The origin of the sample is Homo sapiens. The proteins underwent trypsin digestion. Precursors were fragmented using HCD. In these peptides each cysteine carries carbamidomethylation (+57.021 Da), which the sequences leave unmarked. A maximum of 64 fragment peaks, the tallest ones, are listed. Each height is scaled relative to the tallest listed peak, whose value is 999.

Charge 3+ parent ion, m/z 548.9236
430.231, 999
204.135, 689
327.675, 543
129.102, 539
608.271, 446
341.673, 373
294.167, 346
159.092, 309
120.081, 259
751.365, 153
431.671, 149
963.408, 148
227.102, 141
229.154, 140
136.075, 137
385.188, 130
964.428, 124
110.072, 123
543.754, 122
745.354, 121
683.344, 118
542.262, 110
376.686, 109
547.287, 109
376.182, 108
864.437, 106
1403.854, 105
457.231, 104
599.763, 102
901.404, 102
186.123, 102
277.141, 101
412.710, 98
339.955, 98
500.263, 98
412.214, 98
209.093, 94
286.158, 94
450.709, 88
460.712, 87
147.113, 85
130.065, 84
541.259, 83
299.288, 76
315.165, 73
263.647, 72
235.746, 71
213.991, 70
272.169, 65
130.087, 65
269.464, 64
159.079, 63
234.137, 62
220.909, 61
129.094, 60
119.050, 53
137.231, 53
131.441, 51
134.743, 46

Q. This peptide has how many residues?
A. It contains 13 residues.

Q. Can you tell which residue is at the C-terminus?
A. Lysine [K].

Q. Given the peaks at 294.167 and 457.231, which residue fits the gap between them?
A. A gap of 163.064 fits tyrosine (Y), residue mass 163.063.

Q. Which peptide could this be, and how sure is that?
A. HRYPQSMWEPEGK
ID confidence: almost certain
Close rivals: none in contention

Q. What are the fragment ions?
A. 110.07 = H immonium; 129.10 = y1-H2O; 130.09 = y1-NH3; 136.08 = Y immonium; 147.11 = y1; 159.09 = W immonium; 186.12 = y2-H2O; 204.14 = y2; 209.09 = int(EP-H2O); 227.10 = int(EP); 277.14 = b2-NH3; 294.17 = b2; 315.17 = y3-H2O; 341.67 = b5^2+; 376.18 = b6-H2O^2+; 385.19 = b6^2+; 412.21 = y4-H2O; 430.23 = y4; 450.71 = b7^2+; 457.23 = b3; 541.26 = y5-H2O; 543.75 = b8^2+; 599.76 = b9-NH3^2+; 608.27 = b9^2+; 745.35 = y6; 751.37 = b6-H2O; 963.41 = y8